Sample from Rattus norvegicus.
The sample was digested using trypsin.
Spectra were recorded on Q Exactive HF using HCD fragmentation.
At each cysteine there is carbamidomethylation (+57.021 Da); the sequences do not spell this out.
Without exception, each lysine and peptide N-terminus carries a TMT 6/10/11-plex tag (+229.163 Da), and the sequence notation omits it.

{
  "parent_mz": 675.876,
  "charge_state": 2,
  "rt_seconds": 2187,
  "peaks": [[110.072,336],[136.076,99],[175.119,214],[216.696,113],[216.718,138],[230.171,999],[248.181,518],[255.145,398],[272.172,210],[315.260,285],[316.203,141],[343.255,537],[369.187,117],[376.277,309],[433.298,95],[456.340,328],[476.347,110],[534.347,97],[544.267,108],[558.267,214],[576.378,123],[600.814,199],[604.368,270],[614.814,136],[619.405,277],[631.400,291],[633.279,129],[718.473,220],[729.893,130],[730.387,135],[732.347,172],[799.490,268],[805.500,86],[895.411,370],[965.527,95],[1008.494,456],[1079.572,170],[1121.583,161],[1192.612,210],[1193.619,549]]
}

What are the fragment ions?
175.119 -> y1 +R | 272.172 -> y2 +P | 633.279 -> y5 +SCN | 732.347 -> y6 +V | 895.411 -> y7 +Y | 1008.494 -> y8 +L | 343.255 -> b1 +L | 456.340 -> b2 +L | 619.405 -> b3 +Y | 718.473 -> b4 +V | 805.500 -> b5 +S | 965.527 -> b6 +C | 1079.572 -> b7 +N | 255.145 -> y2-17 | 369.187 -> y3-17 | 315.260 -> a1 | 136.076 -> Y immonium | 230.171 -> tag ion

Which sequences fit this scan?
#1 LLYVSCNPR	0.99

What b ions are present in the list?
b1, b2, b3, b4, b5, b6 and b7.

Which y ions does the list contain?
y1, y2, y5, y6, y7 and y8.

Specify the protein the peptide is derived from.
tRNA (uracil-5-)-methyltransferase homolog A (Trmt2a, A6JSH8), residues 524 to 532; it is shared, with other genes numbering 1.

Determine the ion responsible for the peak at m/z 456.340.
Identity of m/z 456.340: b2 - the first 2 residues (LL), charge 1+.